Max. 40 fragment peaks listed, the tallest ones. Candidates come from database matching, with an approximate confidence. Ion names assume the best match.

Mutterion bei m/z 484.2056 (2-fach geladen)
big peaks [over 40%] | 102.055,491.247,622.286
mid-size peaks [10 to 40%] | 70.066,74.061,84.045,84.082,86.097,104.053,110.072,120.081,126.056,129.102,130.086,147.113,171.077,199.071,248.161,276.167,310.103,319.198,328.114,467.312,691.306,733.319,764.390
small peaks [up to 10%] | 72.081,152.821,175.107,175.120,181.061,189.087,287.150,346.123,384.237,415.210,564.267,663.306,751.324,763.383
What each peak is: 147.113 y1; 248.161 y2; 319.198 y3; 491.247 y5; 622.286 y6; 751.324 y7; 346.123 b3; 129.102 y1-H2O; 130.086 y1-NH3; 733.319 y7-H2O; 199.071 b2-H2O; 328.114 b3-H2O; 102.055 a1; 189.087 a2; 74.061 immonium T; 84.045 immonium E-H2O; 84.082 immonium K-NH3; 104.053 immonium M
Match: ESEMGDATK
Est. probability: 0.99
Modified residues: none
Elemental formula: C37H62N10O18S
Theoretical neutral mass: 966.3964 Da
Mass error: +0.2 ppm
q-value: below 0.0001
Order not shown by the fragments: E1-S2, G5-D6

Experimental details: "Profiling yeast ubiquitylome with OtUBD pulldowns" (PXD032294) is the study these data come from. Species sampled: Saccharomyces cerevisiae. Sample details: material: whole cell lysate, affinity pulldown eluate; medium: YPD; time: mid-exponential phase. Proteins were cut into peptides with trypsin. Measured on Q Exactive.